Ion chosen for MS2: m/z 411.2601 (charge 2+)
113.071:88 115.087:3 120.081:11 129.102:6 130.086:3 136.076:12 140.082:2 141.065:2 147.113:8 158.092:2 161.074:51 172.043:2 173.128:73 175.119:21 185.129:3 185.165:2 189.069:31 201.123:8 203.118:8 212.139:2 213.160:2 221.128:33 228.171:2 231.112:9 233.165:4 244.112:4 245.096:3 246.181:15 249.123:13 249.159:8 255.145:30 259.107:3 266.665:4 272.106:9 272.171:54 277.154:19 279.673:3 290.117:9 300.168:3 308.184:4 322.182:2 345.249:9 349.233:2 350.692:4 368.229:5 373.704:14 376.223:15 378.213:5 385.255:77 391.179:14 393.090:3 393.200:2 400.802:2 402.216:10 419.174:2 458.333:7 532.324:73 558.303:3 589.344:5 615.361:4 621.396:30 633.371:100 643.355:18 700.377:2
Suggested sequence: SLYLVVK
Posterior probability: 99%
Modifications: none; Chemical formula: C40H68N8O10; Matched intensity: 18%; Backbone bonds with an ion: 5 of 6; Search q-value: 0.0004; Species: Phaffia rhodozyma; Precursor neutral mass: 820.506 Da; Residues the ladder does not order: S1-L2
Peak assignments: 129.102 = y1-18, 130.086 = y1-17, 136.076 = immonium Y, 147.113 = y1, 173.128 = a2, 201.123 = b2, 228.171 = y2-18, 246.181 = y2, 345.249 = y3, 458.333 = y4, 621.396 = y5
Likely co-fragmented peptide: GMTFLPR, charge 2, m/z 411.22; its peaks: 175.119 = y1, 189.069 = b2, 272.171 = y2, 290.117 = b3, 385.255 = y3, 532.324 = y4, 633.371 = y5

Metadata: The material is from Phaffia rhodozyma. Sample details: strain: CBS 6938; material: cells; time: 12 h culture; extract: K-ε-GG ubiquitin remnant peptide enrichment. Protein digestion was performed with trypsin. MS2 spectra: HCD, acquired on Q Exactive HF-X.